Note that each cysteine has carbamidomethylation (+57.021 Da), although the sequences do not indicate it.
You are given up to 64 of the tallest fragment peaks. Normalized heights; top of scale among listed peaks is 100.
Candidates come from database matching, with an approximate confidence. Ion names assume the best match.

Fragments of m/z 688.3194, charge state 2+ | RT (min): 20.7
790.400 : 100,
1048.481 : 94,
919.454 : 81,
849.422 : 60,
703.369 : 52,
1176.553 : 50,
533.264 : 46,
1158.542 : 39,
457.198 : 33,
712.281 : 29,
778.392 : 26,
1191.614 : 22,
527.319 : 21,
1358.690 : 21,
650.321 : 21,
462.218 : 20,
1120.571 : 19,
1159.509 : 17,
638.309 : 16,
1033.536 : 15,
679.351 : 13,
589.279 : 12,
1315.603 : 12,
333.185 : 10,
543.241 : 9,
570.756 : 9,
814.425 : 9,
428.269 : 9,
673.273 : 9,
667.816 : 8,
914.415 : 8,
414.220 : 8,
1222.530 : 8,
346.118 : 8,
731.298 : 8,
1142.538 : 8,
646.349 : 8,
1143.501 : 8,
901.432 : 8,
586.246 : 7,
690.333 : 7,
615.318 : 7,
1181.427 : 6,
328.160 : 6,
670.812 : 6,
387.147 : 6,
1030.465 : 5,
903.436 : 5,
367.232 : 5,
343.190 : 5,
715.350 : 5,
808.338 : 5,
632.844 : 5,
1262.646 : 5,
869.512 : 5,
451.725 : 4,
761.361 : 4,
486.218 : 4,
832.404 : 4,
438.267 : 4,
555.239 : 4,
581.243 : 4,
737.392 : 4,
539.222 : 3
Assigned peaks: 333.185: y3, 533.264: y5, 646.349: y6, 703.369: y7, 790.400: y8, 919.454: y9, 1048.481: y10, 1176.553: y11, 638.309: y12 2+, 328.160: b3, 457.198: b4, 586.246: b5, 673.273: b6, 914.415: b9, 901.432: y9-H2O, 1030.465: y10-H2O, 1158.542: y11-H2O, 1159.509: y11-NH3, 712.281: b7-H2O, 387.147: int. QEE, 486.218: int. VQEE
Peptide: [Carbamyl]-GVQEESGLAETGR (fairly confident)
Theoretical neutral mass: 1374.6375 Da | Precursor error: -9.7 ppm | Explained intensity: 58% | Backbone bonds with an ion: 10 of 12 | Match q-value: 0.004 | Protein: ATP synthase subunit alpha (PDIGIT_LOCUS2153, A0A9W4U388) | Residues: 62-74 | Organism: Periconia digitata | Observed mass: 1374.624 Da | Stretches of unproven order: T11-R13

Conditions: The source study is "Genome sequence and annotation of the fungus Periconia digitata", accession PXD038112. The sample derives from Periconia digitata. The sample: strain: Y3 (CNCM I-4278); material: mycelium. Proteins were proteolysed with trypsin. Measured on timsTOF Pro.